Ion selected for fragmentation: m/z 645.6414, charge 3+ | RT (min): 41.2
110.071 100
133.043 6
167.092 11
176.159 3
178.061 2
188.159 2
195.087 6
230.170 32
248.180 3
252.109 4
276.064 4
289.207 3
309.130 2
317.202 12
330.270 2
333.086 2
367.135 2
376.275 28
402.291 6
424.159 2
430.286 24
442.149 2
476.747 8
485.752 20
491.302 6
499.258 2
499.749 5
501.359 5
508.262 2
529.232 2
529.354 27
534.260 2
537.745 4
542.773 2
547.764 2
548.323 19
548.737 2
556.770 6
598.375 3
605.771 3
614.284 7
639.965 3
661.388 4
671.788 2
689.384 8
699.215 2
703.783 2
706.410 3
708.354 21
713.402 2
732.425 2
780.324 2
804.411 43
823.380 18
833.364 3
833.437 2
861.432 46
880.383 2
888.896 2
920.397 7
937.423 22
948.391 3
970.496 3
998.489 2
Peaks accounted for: 376.275 (y1 +K[+229.1629]), 491.302 (y2 +D), 548.323 (y3 +G), 708.354 (y4 +C[+57.0215]), 823.380 (y5 +D), 937.423 (y6 +N), 537.745 (y7^2 +H), 703.783 (y10^2 +C[+57.0215]DG), 317.202 (b1 +[+229.1629]-S), 430.286 (b2 +L), 529.354 (b3 +V), 689.384 (b4 +C[+57.0215]), 804.411 (b5 +D), 861.432 (b6 +G), 998.489 (b7 +H), 499.749 (b7^2), 556.770 (b8^2 +N), 614.284 (b9^2 +D), 780.324 (b12^2 +C[+57.0215]GD), 920.397 (y6-NH3), 529.232 (y7-NH3^2), 547.764 (b8-H2O^2), 605.771 (b9-NH3^2), 289.207 (a1), 402.291 (a2), 501.359 (a3), 661.388 (a4), 833.437 (a6), 970.496 (a7), 639.965 (prec-NH3^3), 167.092 (int GH-CO), 195.087 (int GH), 252.109 (int HN), 276.064 (int C[+57.0215]D), 309.130 (int GHN), 333.086 (int C[+57.0215]DG), 367.135 (int HND), 424.159 (int DGHN), 110.071 (immonium H), 133.043 (immonium C(cam)), 230.170 (whole tag)
Peptide: [+229.1629]-SLVC[+57.0215]DGHNDC[+57.0215]GDK[+229.1629]
Estimated confidence: confident, 99%
Modifications: a TMT 6/10/11-plex tag on the N-terminus, carbamidomethylation on C4, carbamidomethylation on C10 and a TMT 6/10/11-plex tag on K13
Chemical formula: C72[13C]8H129N21[15N]2O28S2
Matched intensity: 87%
Bonds covered: 12 of 12
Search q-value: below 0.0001

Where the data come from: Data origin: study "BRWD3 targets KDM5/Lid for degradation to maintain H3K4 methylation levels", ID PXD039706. Organism of origin: Drosophila melanogaster. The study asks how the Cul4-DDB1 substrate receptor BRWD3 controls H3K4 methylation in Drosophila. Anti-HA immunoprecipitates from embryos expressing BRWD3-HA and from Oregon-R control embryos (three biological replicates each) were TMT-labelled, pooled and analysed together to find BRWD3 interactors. Sample conditions: material: embryos; time: 18-24 h after egg laying; extract: anti-HA immunoprecipitation; mixed conditions: BRWD3-HA IP and Oregon-R control IP, 3 replicates each. The peptides come from proteins digested with trypsin. Mass spectrometer: Orbitrap Fusion. Fragmentation method: HCD.